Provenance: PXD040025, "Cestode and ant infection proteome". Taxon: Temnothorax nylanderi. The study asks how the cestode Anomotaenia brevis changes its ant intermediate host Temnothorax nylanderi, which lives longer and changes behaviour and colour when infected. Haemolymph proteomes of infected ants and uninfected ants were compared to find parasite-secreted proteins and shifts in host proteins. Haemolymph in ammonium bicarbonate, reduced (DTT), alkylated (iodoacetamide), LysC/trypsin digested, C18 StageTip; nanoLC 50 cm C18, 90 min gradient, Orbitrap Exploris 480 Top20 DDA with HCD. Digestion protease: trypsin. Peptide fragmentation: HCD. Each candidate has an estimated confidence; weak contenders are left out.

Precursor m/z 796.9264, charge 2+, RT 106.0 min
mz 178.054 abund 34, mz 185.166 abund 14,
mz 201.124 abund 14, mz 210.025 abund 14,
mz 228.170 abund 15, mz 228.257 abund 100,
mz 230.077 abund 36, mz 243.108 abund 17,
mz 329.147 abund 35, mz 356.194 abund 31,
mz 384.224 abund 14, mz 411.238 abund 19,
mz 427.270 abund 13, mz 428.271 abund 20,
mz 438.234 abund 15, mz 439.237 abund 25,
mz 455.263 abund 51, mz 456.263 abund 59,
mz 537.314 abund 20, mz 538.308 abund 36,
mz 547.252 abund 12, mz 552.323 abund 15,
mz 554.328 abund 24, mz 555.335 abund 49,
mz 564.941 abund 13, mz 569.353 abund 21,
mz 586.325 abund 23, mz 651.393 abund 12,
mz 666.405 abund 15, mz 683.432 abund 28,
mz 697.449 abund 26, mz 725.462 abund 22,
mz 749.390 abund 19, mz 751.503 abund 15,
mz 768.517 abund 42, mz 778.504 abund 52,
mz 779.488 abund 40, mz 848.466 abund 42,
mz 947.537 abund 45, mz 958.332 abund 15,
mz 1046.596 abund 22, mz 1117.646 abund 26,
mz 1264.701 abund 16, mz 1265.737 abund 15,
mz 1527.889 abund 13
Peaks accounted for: {"230.077": "b2", "329.147": "b3", "455.263": "y4-NH3", "547.252": "b5", "586.325": "y5", "749.390": "y6", "848.466": "y7", "947.537": "y8", "1046.596": "y9", "1117.646": "y10", "1264.701": "y11"}
Proposed peptides:
1) NDVFAVVVYNPLSR | 99%
Mods: none
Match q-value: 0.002
Protein match: alpha-mannosidase (DBV15_05645, A0A4S2JN38)
Position in protein: 1399-1412
Observed mass: 1591.838 Da